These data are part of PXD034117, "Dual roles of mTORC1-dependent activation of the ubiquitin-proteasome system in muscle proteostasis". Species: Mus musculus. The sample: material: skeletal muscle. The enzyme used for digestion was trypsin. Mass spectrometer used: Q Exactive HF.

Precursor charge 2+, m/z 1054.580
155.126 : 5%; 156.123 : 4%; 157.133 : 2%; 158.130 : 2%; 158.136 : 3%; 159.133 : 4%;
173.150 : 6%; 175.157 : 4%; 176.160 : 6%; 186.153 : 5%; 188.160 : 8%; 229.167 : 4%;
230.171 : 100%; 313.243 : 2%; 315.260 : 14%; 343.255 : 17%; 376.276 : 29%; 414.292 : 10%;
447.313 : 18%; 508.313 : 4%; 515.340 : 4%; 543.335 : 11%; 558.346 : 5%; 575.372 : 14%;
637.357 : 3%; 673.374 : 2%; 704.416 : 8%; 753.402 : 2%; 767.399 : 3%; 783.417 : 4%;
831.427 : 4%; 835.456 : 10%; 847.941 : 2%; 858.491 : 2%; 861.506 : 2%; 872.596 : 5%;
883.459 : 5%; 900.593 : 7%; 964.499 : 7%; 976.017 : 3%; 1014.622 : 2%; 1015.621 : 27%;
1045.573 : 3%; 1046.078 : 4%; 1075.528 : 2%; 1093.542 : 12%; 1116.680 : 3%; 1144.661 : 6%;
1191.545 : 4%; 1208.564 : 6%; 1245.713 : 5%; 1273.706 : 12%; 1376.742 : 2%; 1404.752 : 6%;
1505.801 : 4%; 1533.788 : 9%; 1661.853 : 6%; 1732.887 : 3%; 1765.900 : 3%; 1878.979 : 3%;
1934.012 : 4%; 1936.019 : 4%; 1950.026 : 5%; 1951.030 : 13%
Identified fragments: {"y1": 376.276, "y2": 447.313, "y3": 575.372, "y4": 704.416, "y5": 835.456, "y6": 964.499, "y7": 1093.542, "y8": 1208.564, "y9²⁺": 783.417, "y10²⁺": 847.941, "y11": 1765.900, "y11²⁺": 883.459, "b1": 343.255, "b2": 414.292, "b3": 543.335, "b4": 900.593, "b5": 1015.621, "b6": 1144.661, "b7": 1273.706, "b7²⁺": 637.357, "b8": 1404.752, "b9": 1533.788, "b9²⁺": 767.399, "b10": 1661.853, "b10²⁺": 831.427, "b11": 1732.887, "y3-NH3": 558.346, "y7-H2O": 1075.528, "y8-NH3": 1191.545, "a1": 315.260, "a3": 515.340, "a4": 872.596, "a7": 1245.713, "a9": 1505.801, "precursor-H2O²⁺": 1045.573, "internal-AEK[TMT6plex]D": 673.374, "cleaved tag": 230.171, "precursor-H2O²⁺ 13C": 1046.078}
Assignment: [TMT6plex]-LAEK[TMT6plex]DEEMEQAK[TMT6plex] - 99%
Observed mass: 2107.145 Da
Residues the ladder does not order: none